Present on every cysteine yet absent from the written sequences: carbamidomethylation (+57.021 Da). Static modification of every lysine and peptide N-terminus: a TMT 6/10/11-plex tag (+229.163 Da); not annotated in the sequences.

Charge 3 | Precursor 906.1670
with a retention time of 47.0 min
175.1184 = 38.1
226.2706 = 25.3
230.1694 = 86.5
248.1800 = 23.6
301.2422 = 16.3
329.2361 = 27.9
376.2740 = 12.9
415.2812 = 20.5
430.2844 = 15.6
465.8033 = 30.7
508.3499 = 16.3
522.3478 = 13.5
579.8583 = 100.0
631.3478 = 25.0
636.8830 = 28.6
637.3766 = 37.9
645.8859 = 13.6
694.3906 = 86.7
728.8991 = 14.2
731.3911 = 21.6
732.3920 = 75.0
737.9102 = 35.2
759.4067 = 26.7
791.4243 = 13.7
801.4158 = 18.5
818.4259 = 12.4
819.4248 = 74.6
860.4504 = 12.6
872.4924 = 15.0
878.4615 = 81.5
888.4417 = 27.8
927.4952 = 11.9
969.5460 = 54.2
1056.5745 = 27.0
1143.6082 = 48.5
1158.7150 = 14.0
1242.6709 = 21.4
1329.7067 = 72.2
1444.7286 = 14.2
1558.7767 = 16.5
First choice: LKETIDNN(deam)SVSSPLQSLQQR
Posterior probability: 90%
Other possibilities: LKETIDN(deam)NSVSSPLQSLQQR, 5%
PTMs: deamidation on N8; Theoretical neutral mass: 2715.4809 Da; Error: -0.6 ppm; Share of listed intensity explained: 59%; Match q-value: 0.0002; Taxon: Homo sapiens
Peaks accounted for for the first candidate: [(175.1184, "y1"), (230.1694, "intact tag"), (415.2812, "b3(2+)"), (465.8033, "b4(2+)"), (522.3478, "b5(2+)"), (579.8583, "b6(2+)"), (631.3478, "y5"), (636.8830, "b7(2+)"), (694.3906, "b8(2+)"), (728.8991, "b9-H2O(2+)"), (737.9102, "b9(2+)"), (759.4067, "y6"), (872.4924, "y7"), (969.5460, "y8"), (1056.5745, "y9"), (1143.6082, "y10"), (1158.7150, "b6"), (1242.6709, "y11"), (1329.7067, "y12"), (1444.7286, "y13"), (1558.7767, "y14")]

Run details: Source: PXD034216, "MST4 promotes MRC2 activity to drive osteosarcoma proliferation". Sample source (organism): Homo sapiens. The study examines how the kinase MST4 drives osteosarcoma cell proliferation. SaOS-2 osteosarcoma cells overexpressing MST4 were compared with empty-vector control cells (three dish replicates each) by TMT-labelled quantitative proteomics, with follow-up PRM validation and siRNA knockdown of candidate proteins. Conditions of this sample: strain: SaOS-2; material: osteosarcoma cells; tmt mix: MST4 overexpression and empty vector control, three replicates each. Protein digestion was performed with trypsin. Recorded with HCD fragmentation (instrument: Orbitrap Fusion).